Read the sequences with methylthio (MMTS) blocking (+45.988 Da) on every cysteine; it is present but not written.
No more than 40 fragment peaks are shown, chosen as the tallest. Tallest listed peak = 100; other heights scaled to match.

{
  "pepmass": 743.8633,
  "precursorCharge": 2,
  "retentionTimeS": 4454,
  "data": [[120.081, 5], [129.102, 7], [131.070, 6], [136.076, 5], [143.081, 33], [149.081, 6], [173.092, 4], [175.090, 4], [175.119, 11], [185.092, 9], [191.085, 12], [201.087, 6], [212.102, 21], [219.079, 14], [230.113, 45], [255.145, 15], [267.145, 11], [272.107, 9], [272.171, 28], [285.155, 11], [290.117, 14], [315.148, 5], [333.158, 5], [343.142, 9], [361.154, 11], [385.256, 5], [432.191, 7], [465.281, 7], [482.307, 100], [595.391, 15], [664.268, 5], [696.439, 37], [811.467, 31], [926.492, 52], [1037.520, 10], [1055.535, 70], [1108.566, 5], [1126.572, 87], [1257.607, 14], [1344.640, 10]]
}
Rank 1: AASMAEDDTIPLPR
ID confidence: 0.99
Modified residues: none; Molecular formula: C62H103N17O23S; Monoisotopic mass: 1485.7133 Da; Error: -0.9 ppm; Matched intensity: 90%; Bond coverage: 12 of 13; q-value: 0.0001; Order not fixed by the main ion series: none
Matched peaks:
b2 143.081
int. AE-CO 173.092
y1 175.119
int. SM-CO 191.085
int. AE 201.087
b3-H2O 212.102
int. SM 219.079
b3 230.113
y2-NH3 255.145
int. ASM-H2O 272.107
y2 272.171
int. ASM 290.117
a4 333.158
b4-H2O 343.142
b4 361.154
y3 385.256
b5 432.191
y4-NH3 465.281
y4 482.307
y5 595.391
y6 696.439
y7 811.467
y8 926.492
y9-H2O 1037.520
y9 1055.535
y10-H2O 1108.566
y10 1126.572
y11 1257.607
y12 1344.640

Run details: Organism of origin: Marchantia polymorpha. Proteins were subjected to digestion with trypsin. Setup: Orbitrap Exploris 480, HCD.